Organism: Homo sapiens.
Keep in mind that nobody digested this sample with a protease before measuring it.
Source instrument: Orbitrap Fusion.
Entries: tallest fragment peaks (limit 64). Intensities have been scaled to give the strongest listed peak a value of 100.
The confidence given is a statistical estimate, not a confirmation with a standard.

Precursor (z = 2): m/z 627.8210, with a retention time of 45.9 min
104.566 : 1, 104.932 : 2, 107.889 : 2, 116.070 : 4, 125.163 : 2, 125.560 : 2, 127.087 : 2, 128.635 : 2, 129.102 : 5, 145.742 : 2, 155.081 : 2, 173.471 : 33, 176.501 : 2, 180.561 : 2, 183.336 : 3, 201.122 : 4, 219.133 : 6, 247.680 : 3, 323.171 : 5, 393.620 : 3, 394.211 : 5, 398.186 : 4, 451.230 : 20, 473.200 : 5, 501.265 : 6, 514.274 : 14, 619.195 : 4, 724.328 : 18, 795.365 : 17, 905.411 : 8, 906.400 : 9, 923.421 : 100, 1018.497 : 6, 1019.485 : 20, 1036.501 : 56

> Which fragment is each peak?
127.087 (a2+), 155.081 (b2+), 201.122 (y2-H2O+), 219.133 (y2+), 323.171 (b4+), 394.211 (int PPAQ), 451.230 (b5+), 724.328 (b8+), 795.365 (b9+), 905.411 (b10-H2O+), 906.400 (b10-NH3+), 923.421 (b10+), 1018.497 (b11-H2O+), 1019.485 (b11-NH3+), 1036.501 (b11+)

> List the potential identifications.
* GPPAQGSEAQLIS (99%)

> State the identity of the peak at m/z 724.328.
The signal at m/z 724.328 corresponds to b8+, namely the first 8 residues (GPPAQGSE), charge 1+.

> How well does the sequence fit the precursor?
The calculated m/z equals 627.8199; accordingly, the error equals +1.8 ppm.

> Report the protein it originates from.
Hepatocyte growth factor-regulated tyrosine kinase substrate (HGS, O14964), residues 763 to 775.